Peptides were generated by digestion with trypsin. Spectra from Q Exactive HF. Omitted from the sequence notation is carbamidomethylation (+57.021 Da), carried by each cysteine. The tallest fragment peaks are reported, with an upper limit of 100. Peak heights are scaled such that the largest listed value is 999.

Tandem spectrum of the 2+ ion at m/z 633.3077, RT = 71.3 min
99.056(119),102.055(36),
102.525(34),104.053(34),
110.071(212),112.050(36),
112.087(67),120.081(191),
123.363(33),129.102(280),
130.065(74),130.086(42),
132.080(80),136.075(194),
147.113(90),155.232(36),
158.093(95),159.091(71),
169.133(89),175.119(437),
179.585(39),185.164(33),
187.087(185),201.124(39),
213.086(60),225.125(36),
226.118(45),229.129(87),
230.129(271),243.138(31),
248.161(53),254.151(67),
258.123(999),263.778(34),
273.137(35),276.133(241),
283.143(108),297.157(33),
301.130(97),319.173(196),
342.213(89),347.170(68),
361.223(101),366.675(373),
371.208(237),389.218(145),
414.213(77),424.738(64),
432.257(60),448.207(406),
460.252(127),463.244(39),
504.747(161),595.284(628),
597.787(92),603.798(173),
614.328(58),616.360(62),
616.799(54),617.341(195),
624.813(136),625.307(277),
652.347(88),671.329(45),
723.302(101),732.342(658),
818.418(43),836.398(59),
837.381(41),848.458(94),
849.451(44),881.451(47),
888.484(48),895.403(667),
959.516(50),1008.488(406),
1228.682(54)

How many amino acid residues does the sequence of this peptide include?
10 residues in total.

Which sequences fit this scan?
#1 AWLYHFESGR (99%)

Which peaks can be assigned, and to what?
imm. E = 102.06; imm. H = 110.07; imm. R-NH3 = 112.09; imm. F = 120.08; imm. Y = 136.08; y1-NH3 = 158.09; imm. W = 159.09; y1 = 175.12; a2 = 230.13; b2 = 258.12; int(YH-CO) = 273.14; int(YH) = 301.13; y3 = 319.17; y6++ = 366.68; b3 = 371.21; int(LYH) = 414.21; y8++ = 504.75; y5 = 595.28; y9++ = 597.79; b5 = 671.33; y6 = 732.34; y7 = 895.40; y8 = 1008.49